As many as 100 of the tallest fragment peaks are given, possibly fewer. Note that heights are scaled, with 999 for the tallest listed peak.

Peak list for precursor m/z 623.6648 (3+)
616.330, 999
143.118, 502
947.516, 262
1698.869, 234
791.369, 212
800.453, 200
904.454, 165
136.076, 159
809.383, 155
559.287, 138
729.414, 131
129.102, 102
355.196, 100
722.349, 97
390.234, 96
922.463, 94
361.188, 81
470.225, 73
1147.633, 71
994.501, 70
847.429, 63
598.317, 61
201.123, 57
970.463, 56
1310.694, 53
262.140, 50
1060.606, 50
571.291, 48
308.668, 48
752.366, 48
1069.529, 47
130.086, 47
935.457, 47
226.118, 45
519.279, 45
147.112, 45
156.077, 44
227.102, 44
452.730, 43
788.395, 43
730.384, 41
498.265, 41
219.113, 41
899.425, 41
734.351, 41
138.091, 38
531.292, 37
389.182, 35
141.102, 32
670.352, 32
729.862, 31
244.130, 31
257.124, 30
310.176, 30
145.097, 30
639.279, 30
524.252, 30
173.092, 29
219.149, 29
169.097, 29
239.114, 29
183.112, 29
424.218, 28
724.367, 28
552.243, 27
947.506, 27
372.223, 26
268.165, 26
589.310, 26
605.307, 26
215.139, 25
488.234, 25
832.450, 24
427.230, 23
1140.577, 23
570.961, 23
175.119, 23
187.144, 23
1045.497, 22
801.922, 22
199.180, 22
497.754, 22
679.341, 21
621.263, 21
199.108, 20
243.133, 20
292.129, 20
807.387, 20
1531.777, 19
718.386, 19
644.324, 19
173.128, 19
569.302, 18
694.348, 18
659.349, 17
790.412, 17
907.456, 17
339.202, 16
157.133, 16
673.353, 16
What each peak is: y1-H2O 129.102, y1-NH3 130.086, imm. Y 136.076, int(PA-CO) 141.102, a1 143.118, y1 147.112, int(PA) 169.097, int(SL-CO) 173.128, int(SL-H2O) 183.112, int(PE-CO) 199.108, int(SL) 201.123, int(FA) 219.113, int(PAG) 226.118, int(PE) 227.102, y2-H2O 244.130, y2 262.140, b2 268.165, int(AGY) 292.129, y5++ 308.668, b3 339.202, int(PEK) 355.196, y3-H2O 372.223, int(PAGY) 389.182, y3 390.234, int(PEKD) 470.225, y4 519.279, a5 531.292, int(PAGYY) 552.243, b5 559.287, y5-H2O 598.317, y5 616.330, int(PAGYYS) 639.279, b6 722.349, y6 729.414, b7-H2O 791.369, y7 800.453, b7 809.383, b8-H2O 904.454, b8 922.463, y8 947.516, y9 1060.606, b9 1069.529, b10 1140.577, y10 1147.633, y11 1310.694, y15 1698.869
Interpretation: (+57.02)-IPAGYYSLFAIPEKDK
Certainty: 90%
Elemental formula: C89H133N19O25 | Calculated monoisotopic mass: 1867.9720 Da | Backbone bonds with an ion: 14 of 15 | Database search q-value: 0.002 | Source protein: DUF2911 domain-containing protein (Fjoh_4199, A5FC63) | Residues: 103-118 | Organism: Flavobacterium johnsoniae | Observed mass: 1867.973 Da

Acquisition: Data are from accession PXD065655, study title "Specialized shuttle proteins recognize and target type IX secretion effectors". Source species: Flavobacterium johnsoniae. Sample details: strain: CJ1827 (streptomycin-resistant derivative of ATCC 17061); material: cell lysate; medium: Casitone Yeast Extract (CYE); extract: anti-GFP co-immunoprecipitation after DSSO cross-linking. Digested with trypsin. What were the spectra measured on? Q Exactive Plus. Fragments with a clear isotope pattern were recalculated as singly charged ions.